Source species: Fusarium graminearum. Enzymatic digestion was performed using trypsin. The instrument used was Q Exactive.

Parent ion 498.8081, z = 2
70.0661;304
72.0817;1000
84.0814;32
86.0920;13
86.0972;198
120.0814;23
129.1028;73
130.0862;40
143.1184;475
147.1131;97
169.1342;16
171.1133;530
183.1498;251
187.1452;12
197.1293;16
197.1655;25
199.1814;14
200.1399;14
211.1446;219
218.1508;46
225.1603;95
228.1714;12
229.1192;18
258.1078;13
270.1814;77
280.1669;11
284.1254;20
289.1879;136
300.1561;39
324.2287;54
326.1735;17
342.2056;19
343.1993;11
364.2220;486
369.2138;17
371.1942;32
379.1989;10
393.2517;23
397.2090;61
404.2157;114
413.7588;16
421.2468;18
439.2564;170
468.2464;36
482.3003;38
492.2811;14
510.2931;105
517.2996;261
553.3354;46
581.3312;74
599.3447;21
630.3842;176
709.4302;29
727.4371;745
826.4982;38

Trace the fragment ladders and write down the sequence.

From precursor m/z 498.8081 and charge 2+, the neutral mass comes to 995.602 Da.

In the y series, reading runs from the C-terminus and begins at water plus a proton (19.018):
y1 147.1131: +128.0953 = K
y2 218.1508: +71.0377 = A
y3 289.1879: +71.0371 = A
y4 404.2157: +115.0278 = D
y5 517.2996: +113.0839 = L/I
y6 630.3842: +113.0846 = L/I
y7 727.4371: +97.0529 = P
y8 826.4982: +99.0611 = V
Delta (MH+ - last y): 170.11 = possibly A + V, or G + L/I (order not shown)

From a start of one proton (1.007), the b ions read from the N-terminal end:
b2 171.1133: +170.1060 = possibly A + V, or G + L/I (order not shown)
b3 270.1814: +99.0681 = V

Result: [170.1060]VPLLDAAK, incomplete where a mass is shown. Leu and Ile weigh the same, so both are written L.

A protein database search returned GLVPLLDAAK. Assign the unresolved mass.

GL accounts for the 170.1060 gap (calc. 170.106).
Whole peptide: calculated 995.602 Da, measured 995.602.

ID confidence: 99%
Fragment assignments: immonium P 70.0661 | immonium V 72.0817 | immonium K-NH3 84.0814 | immonium L/I 86.0972 | y1-H2O 129.1028 | y1-NH3 130.0862 | a2 143.1184 | y1 147.1131 | internal VP-CO 169.1342 | b2 171.1133 | internal PL-CO 183.1498 | internal VP 197.1293 | y2-H2O 200.1399 | internal PL 211.1446 | y2 218.1508 | internal LD 229.1192 | internal DAA 258.1078 | b3 270.1814 | y3 289.1879 | internal LDA 300.1561 | internal PLL 324.2287 | internal LLD 342.2056 | y7^2 364.2220 | internal LDAA 371.1942 | y4 404.2157 | y8^2 413.7588 | internal PLLD 439.2564 | internal PLLDA 510.2931 | y5 517.2996 | internal PLLDAA 581.3312 | y6 630.3842 | y7-H2O 709.4302 | y7 727.4371 | y8 826.4982